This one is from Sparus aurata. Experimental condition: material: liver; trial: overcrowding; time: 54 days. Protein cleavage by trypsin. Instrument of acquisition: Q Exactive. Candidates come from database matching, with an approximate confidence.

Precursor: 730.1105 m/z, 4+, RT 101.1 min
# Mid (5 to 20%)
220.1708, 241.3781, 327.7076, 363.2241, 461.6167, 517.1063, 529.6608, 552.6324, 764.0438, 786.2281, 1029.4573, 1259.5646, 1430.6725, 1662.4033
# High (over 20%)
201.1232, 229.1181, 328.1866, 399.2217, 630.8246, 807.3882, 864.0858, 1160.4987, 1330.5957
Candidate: DLVAVMSAVRDGQEADPQDNNRVVYR
How sure: weak
Runners-up: none in contention
Peaks accounted for:
201.1232,a2
229.1181,b2
328.1866,b3
399.2217,b4
630.8246,y10^2
807.3882,y21^3
864.0858,y23^3